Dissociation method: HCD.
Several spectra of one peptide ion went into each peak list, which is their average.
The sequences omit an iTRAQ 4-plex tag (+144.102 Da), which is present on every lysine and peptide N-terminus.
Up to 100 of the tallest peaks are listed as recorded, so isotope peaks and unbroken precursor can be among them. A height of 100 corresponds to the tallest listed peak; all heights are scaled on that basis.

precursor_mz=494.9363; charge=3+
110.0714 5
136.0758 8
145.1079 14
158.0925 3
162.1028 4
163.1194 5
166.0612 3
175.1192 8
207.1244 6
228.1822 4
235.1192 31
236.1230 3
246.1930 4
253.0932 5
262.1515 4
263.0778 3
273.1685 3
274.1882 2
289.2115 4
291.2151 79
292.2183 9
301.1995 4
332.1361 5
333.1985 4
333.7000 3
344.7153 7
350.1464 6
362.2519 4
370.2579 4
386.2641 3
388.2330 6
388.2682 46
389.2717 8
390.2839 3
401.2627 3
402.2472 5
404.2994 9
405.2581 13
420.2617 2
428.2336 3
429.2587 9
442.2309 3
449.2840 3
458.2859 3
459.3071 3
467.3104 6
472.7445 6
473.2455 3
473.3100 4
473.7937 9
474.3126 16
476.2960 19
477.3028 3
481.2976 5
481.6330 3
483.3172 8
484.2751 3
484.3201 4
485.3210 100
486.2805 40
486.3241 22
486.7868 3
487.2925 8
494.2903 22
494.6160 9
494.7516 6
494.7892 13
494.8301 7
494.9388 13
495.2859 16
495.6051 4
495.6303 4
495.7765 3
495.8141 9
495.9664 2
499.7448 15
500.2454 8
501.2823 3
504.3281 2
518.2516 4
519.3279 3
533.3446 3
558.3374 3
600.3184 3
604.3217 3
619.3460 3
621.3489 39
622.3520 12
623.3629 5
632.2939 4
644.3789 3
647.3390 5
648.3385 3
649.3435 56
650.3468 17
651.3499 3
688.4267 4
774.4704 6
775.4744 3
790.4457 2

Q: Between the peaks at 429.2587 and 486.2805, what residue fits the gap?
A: Gap 57.0218: glycine (G), residue mass 57.0215.

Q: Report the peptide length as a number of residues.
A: It contains 11 residues.

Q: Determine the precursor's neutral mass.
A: 1481.787 Da, obtained as 3 × (m/z − 1.00728).

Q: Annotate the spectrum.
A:
| m/z | ion |
|---|---|
| 291.2151 | y1+ +K |
| 388.2682 | y2+ +P |
| 485.3210 | y3+ +P |
| 301.1995 | b2+ +VG |
| 429.2587 | b3+ +Q |
| 486.2805 | b4+ +G |
| 649.3435 | b5+ +Y |
| 442.2309 | b7++ +PH |
| 499.7448 | b8++ +D |
| 274.1882 | y1-NH3+ |
| 370.2579 | y2-H2O+ |
| 467.3104 | y3-H2O+ |
| 401.2627 | a3+ |
| 458.2859 | a4+ |
| 621.3489 | a5+ |
| 494.9388 | p+++ |
| 207.1244 | internal-PH-CO |
| 235.1192 | internal-PH |
| 253.0932 | internal-HD |
| 350.1464 | internal-PHD |
| 110.0714 | Imm-H |
| 136.0758 | Imm-Y |
| 145.1079 | whole tag |
| 236.1230 | internal-PH isotope |
| 292.2183 | y1+ isotope |
| 389.2717 | y2+ isotope |
| 486.3241 | y3+ isotope |
| 487.2925 | b4+ isotope |
| 500.2454 | b8++ isotope |
| 622.3520 | a5+ isotope |
| 623.3629 | a5+ 2nd isotope |
| 650.3468 | b5+ isotope |
| 651.3499 | b5+ 2nd isotope |

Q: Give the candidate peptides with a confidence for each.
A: VGQGYPHDPPK
ID confidence: secure

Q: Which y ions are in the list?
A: y1, y2 and y3.